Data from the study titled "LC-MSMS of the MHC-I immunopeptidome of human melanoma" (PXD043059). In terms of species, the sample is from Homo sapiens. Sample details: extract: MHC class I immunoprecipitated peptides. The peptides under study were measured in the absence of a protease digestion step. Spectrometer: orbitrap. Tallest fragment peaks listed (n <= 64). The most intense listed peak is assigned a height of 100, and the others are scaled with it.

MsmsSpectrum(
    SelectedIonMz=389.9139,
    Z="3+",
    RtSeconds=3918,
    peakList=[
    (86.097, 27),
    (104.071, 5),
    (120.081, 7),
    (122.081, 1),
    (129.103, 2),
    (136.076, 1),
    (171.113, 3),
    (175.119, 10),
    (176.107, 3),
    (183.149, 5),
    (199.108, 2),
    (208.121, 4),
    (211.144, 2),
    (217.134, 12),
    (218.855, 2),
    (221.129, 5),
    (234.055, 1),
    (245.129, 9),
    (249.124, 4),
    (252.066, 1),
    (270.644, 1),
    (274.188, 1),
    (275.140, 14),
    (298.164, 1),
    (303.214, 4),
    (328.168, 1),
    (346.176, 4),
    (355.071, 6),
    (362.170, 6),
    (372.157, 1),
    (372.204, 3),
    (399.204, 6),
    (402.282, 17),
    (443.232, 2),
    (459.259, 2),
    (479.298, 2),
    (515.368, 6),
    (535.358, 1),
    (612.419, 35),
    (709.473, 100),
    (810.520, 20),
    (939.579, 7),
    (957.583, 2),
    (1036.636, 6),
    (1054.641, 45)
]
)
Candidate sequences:
1. LPFTPPIVKR (confident, 99%)
Elemental formula: C57H94N14O12
Mass error: +2.0 ppm
Explained intensity: 85%
Taxon: Homo sapiens
Neutral mass: 1166.720 Da
Order not fixed by the main ion series: none
Identified fragments:
175.119	y1
303.214	y2
402.282	y3
515.368	y4
612.419	y5
709.473	y6
810.520	y7
957.583	y8
479.298	y8^2
1054.641	y9
211.144	b2
459.259	b4
939.579	y8-H2O
1036.636	y9-H2O
183.149	a2
171.113	internal TP-CO
199.108	internal TP
217.134	internal PF-CO
221.129	internal FT-CO
245.129	internal PF
249.124	internal FT
328.168	internal PFT-H2O
346.176	internal PFT
443.232	internal PFTP
535.358	internal PPIVK
86.097	imm(L/I)
120.081	imm(F)